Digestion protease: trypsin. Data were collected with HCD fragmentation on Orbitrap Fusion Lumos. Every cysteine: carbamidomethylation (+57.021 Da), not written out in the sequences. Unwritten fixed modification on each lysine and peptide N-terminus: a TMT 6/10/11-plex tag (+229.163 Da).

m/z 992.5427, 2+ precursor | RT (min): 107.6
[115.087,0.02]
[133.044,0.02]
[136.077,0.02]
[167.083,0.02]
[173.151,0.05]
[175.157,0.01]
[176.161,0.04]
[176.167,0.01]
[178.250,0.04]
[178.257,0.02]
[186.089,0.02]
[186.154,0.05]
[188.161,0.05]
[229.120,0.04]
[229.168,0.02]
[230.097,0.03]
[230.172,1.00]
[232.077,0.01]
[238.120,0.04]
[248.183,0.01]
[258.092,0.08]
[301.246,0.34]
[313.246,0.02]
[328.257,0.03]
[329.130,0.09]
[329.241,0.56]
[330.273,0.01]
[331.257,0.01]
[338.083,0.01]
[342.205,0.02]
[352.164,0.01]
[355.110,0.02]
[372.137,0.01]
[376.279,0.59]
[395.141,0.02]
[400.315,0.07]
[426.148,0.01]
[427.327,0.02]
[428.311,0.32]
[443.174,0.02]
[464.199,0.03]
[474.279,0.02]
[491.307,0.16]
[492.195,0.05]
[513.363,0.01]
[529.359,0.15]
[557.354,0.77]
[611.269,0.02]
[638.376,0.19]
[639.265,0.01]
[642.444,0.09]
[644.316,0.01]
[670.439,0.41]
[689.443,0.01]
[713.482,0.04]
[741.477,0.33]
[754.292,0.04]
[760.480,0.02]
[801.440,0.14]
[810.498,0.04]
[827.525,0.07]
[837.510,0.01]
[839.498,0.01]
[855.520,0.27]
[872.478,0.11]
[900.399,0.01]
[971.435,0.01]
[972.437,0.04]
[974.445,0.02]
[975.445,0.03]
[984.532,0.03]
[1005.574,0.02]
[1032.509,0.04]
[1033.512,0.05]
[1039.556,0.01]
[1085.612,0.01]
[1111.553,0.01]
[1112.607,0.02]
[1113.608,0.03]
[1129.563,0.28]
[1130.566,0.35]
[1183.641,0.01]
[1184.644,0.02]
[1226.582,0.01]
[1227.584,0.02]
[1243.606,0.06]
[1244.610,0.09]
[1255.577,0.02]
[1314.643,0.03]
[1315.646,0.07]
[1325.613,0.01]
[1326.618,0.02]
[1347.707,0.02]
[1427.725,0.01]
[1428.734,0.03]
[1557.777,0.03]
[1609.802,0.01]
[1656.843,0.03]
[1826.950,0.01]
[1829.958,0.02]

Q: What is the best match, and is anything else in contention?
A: VVELANPCAYFDK
Match confidence: high, 99%

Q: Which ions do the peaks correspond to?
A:
  133.04 C(cam) immonium
  136.08 Y immonium
  186.09 int(AN)
  229.12 int(VE)
  230.10 int(PC-CO)
  230.17 tag ion
  232.08 int(CA)
  258.09 int(PC)
  301.25 a1
  329.13 int(PCA)
  329.24 b1
  342.21 int(VEL)
  372.14 int(NPC)
  376.28 y1
  395.14 int(CAY)
  400.32 a2
  428.31 b2
  443.17 int(ANPC)
  474.28 y2-NH3
  491.31 y2
  492.20 int(PCAY)
  529.36 a3
  557.35 b3
  638.38 y3
  639.27 int(PCAYF)
  642.44 a4
  670.44 b4
  713.48 a5
  741.48 b5
  754.29 int(PCAYFD)
  801.44 y4
  827.53 a6
  837.51 b6-H2O
  855.52 b6
  872.48 y5
  1032.51 y6
  1033.51 y6 M+1
  1111.55 y7-H2O
  1112.61 b8
  1113.61 b8 M+1
  1129.56 y7
  1130.57 y7 M+1
  1183.64 b9
  1226.58 y8-NH3
  1243.61 y8
  1314.64 y9
  1427.73 y10

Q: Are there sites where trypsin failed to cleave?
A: Missed cleavages: none.

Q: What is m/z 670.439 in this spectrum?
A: You are looking at b4 at m/z 670.439, which corresponds to the first 4 residues (VVEL), charge 1+.

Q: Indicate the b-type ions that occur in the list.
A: b1, b2, b3, b4, b5, b6, b8 and b9.